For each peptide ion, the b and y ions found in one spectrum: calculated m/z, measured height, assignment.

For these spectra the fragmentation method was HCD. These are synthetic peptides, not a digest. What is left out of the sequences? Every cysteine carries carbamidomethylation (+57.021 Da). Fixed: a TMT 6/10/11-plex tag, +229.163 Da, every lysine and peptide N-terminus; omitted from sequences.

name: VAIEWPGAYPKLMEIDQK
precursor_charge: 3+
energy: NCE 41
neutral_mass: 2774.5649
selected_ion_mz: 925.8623
ms2:
- [329.24, 52, "b1"]
- [376.28, 20, "y1"]
- [400.28, 80, "b2"]
- [504.33, 49, "y2"]
- [513.36, 43, "b3"]
- [619.36, 11, "y3"]
- [642.40, 100, "b4"]
- [732.45, 12, "y4"]
- [780.47, 17, "y9 2+"]
- [828.48, 39, "b5"]
- [861.49, 9, "y5"]
- [862.00, 5, "y10 2+"]
- [958.05, 3, "b13 2+"]
- [974.55, 9, "y13 2+"]
- [982.56, 8, "b7"]
- [992.53, 10, "y6"]
- [1053.59, 8, "b8"]
- [1105.61, 6, "y7"]
- [1216.66, 6, "b9"]

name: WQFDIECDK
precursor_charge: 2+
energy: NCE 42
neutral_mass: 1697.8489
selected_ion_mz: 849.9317
ms2:
- [376.28, 88, "y1"]
- [416.25, 68, "b1"]
- [491.30, 13, "y2"]
- [544.31, 53, "b2"]
- [651.33, 24, "y3"]
- [691.38, 12, "b3"]
- [780.38, 17, "y4"]
- [806.40, 100, "b4"]
- [893.46, 20, "y5"]
- [919.49, 9, "b5"]
- [1008.49, 9, "y6"]
- [1048.53, 10, "b6"]
- [1155.56, 8, "y7"]
- [1283.61, 4, "y8"]
- [1323.59, 5, "b8"]

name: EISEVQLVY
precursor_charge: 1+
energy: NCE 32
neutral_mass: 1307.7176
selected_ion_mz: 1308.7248
ms2:
- [359.21, 41, "b1"]
- [472.30, 34, "b2"]
- [559.33, 23, "b3"]
- [688.37, 100, "b4"]
- [787.44, 62, "b5"]
- [915.50, 77, "b6"]
- [1028.58, 30, "b7"]
- [1127.65, 8, "b8"]

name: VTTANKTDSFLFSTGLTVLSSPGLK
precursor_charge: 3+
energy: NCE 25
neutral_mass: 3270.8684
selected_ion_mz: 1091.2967
ms2:
- [643.43, 100, "y4"]
- [645.38, 40, "b8 2+"]
- [730.47, 40, "y5"]
- [817.50, 60, "y6"]
- [930.58, 60, "y7"]
- [1071.60, 40, "b16 2+"]
- [1122.12, 40, "b17 2+"]
- [1130.70, 20, "y9"]
- [1171.65, 60, "b18 2+"]
- [1228.20, 80, "b19 2+"]
- [1271.71, 60, "b20 2+"]
- [1315.23, 60, "b21 2+"]

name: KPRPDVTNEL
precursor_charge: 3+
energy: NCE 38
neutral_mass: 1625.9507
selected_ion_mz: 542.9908
ms2:
- [132.10, 25, "y1"]
- [261.14, 2, "y2"]
- [294.22, 6, "b1 2+"]
- [420.79, 6, "b3 2+"]
- [526.83, 61, "b5 2+"]
- [576.37, 12, "b6 2+"]
- [587.43, 6, "b1"]
- [626.89, 28, "b7 2+"]
- [683.91, 100, "b8 2+"]
- [748.44, 43, "b9 2+"]
- [1040.54, 3, "y9"]

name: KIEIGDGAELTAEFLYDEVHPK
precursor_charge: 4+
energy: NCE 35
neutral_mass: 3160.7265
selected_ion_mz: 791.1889
ms2:
- [294.22, 2, "b1 2+"]
- [305.70, 12, "y3 2+"]
- [355.23, 2, "y4 2+"]
- [376.28, 24, "y1"]
- [415.28, 8, "b3 2+"]
- [419.75, 1, "y5 2+"]
- [471.82, 3, "b4 2+"]
- [473.33, 100, "y2"]
- [477.27, 1, "y6 2+"]
- [500.33, 1, "b5 2+"]
- [557.85, 16, "b6 2+"]
- [586.36, 8, "b7 2+"]
- [610.39, 18, "y3"]
- [615.34, 2, "y8 2+"]
- [621.88, 11, "b8 2+"]
- [686.40, 44, "b9 2+"]
- [688.87, 1, "y9 2+"]
- [709.46, 4, "y4"]
- [742.94, 24, "b10 2+"]
- [793.46, 18, "b11 2+"]
- [828.98, 12, "b12 2+"]
- [838.50, 5, "y5"]
- [893.50, 53, "b13 2+"]
- [897.14, 3, "b20 3+"]
- [942.64, 2, "b4"]
- [953.53, 12, "y6"]
- [967.04, 15, "b14 2+"]
- [1023.58, 7, "b15 2+"]
- [1114.69, 5, "b6"]
- [1116.59, 8, "y7"]
- [1162.62, 4, "b17 2+"]
- [1227.15, 4, "b18 2+"]
- [1229.67, 4, "y8"]
- [1242.75, 2, "b8"]
- [1276.68, 2, "b19 2+"]
- [1371.79, 3, "b9"]
- [1376.74, 2, "y9"]
- [1484.87, 2, "b10"]

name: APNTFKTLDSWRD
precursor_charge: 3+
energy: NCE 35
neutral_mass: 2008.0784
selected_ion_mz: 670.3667
ms2:
- [290.15, 3, "y2"]
- [301.21, 83, "b1"]
- [398.26, 2, "b2"]
- [512.30, 7, "b3"]
- [559.34, 24, "b6 2+"]
- [563.26, 87, "y4"]
- [609.87, 16, "b7 2+"]
- [613.35, 11, "b4"]
- [625.34, 8, "y8 2+"]
- [666.41, 17, "b8 2+"]
- [678.28, 6, "y5"]
- [698.87, 6, "y9 2+"]
- [723.92, 100, "b9 2+"]
- [749.40, 6, "y10 2+"]
- [760.42, 5, "b5"]
- [767.44, 20, "b10 2+"]
- [791.37, 4, "y6"]
- [806.42, 3, "y11 2+"]
- [854.95, 55, "y12 2+"]
- [860.48, 6, "b11 2+"]
- [892.42, 7, "y7"]

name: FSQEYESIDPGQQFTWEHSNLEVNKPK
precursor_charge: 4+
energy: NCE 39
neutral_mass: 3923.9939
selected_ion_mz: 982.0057
ms2:
- [376.28, 36, "y1"]
- [377.24, 22, "b1"]
- [464.27, 19, "b2"]
- [472.82, 5, "y4 2+"]
- [473.33, 89, "y2"]
- [522.35, 12, "y5 2+"]
- [592.33, 28, "b3"]
- [643.42, 5, "y7 2+"]
- [700.44, 5, "y8 2+"]
- [721.37, 100, "b4"]
- [743.95, 22, "y9 2+"]
- [812.48, 15, "y10 2+"]
- [830.59, 13, "y3"]
- [884.44, 39, "b5"]
- [944.63, 19, "y4"]
- [1013.48, 50, "b6"]
- [1020.57, 5, "y13 2+"]
- [1043.70, 11, "y5"]
- [1100.51, 38, "b7"]
- [1172.74, 12, "y6"]
- [1213.59, 8, "b8"]
- [1328.62, 63, "b9"]
- [1399.87, 6, "y8"]
- [1486.90, 11, "y9"]

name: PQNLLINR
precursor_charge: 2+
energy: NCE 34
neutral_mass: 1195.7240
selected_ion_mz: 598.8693
ms2:
- [175.12, 100, "y1"]
- [289.16, 17, "y2"]
- [402.25, 13, "y3"]
- [455.28, 19, "b2"]
- [515.33, 13, "y4"]
- [569.32, 50, "b3"]
- [628.41, 9, "y5"]
- [682.41, 64, "b4"]
- [742.46, 13, "y6"]
- [795.49, 78, "b5"]
- [870.52, 10, "y7"]
- [908.58, 36, "b6"]
- [1022.62, 28, "b7"]

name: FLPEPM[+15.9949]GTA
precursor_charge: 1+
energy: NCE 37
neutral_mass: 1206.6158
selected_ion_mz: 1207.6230
ms2:
- [377.24, 100, "b1"]
- [395.16, 2, "y4"]
- [490.32, 65, "b2"]
- [492.21, 17, "y5"]
- [587.38, 5, "b3"]
- [716.42, 20, "b4"]
- [718.31, 1, "y7"]
- [813.47, 1, "b5"]

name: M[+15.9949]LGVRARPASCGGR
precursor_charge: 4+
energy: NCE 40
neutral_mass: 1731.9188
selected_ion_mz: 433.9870
ms2:
- [175.12, 66, "y1"]
- [225.10, 8, "y4 2+"]
- [232.14, 16, "y2"]
- [268.62, 2, "y5 2+"]
- [289.16, 100, "y3"]
- [352.66, 17, "y7 2+"]
- [363.19, 3, "y10 3+"]
- [377.21, 44, "b1"]
- [396.21, 11, "y11 3+"]
- [401.74, 2, "b5 2+"]
- [415.22, 42, "y12 3+"]
- [430.71, 11, "y8 2+"]
- [449.19, 81, "y4"]
- [452.91, 45, "y13 3+"]
- [466.23, 74, "y9 2+"]
- [490.29, 15, "b2"]
- [536.22, 77, "y5"]
- [544.28, 7, "y10 2+"]
- [547.31, 9, "b3"]
- [607.26, 38, "y6"]
- [622.33, 7, "y12 2+"]
- [678.87, 10, "y13 2+"]
- [704.31, 89, "y7"]

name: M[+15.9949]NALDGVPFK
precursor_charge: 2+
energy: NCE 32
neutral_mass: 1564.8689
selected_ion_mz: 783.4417
ms2:
- [376.28, 24, "y1"]
- [377.21, 6, "b1"]
- [491.25, 3, "b2"]
- [523.34, 3, "y2"]
- [562.29, 5, "b3"]
- [620.40, 100, "y3"]
- [675.37, 3, "b4"]
- [776.49, 45, "y5"]
- [790.40, 16, "b5"]
- [847.42, 7, "b6"]
- [891.51, 13, "y6"]
- [946.49, 19, "b7"]
- [1004.60, 8, "y7"]
- [1075.63, 4, "y8"]
- [1189.68, 8, "y9"]

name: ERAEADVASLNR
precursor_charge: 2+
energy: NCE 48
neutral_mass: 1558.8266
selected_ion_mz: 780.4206
ms2:
- [175.12, 49, "y1"]
- [289.16, 8, "y2"]
- [359.21, 16, "b1"]
- [402.25, 7, "y3"]
- [451.23, 100, "b6 2+"]
- [489.28, 4, "y4"]
- [500.77, 9, "b7 2+"]
- [515.31, 9, "b2"]
- [536.29, 9, "b8 2+"]
- [560.32, 4, "y5"]
- [579.80, 2, "b9 2+"]
- [586.35, 1, "b3"]
- [601.32, 2, "y11 2+"]
- [659.38, 25, "y6"]
- [715.39, 6, "b4"]
- [774.41, 2, "y7"]
- [786.43, 4, "b5"]
- [845.45, 4, "y8"]
- [901.46, 29, "b6"]
- [974.49, 1, "y9"]
- [1000.53, 3, "b7"]
- [1045.53, 2, "y10"]
- [1071.56, 2, "b8"]
- [1158.60, 1, "b9"]

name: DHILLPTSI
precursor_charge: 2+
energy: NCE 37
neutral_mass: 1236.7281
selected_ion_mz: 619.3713
ms2:
- [110.07, 4, "imm. H"]
- [132.10, 7, "y1"]
- [219.13, 27, "y2"]
- [320.18, 11, "y3"]
- [345.20, 18, "b1"]
- [354.72, 59, "b4 2+"]
- [411.26, 16, "b5 2+"]
- [417.23, 45, "y4"]
- [459.78, 2, "b6 2+"]
- [482.26, 100, "b2"]
- [530.32, 4, "y5"]
- [595.34, 88, "b3"]
- [708.42, 98, "b4"]
- [821.51, 48, "b5"]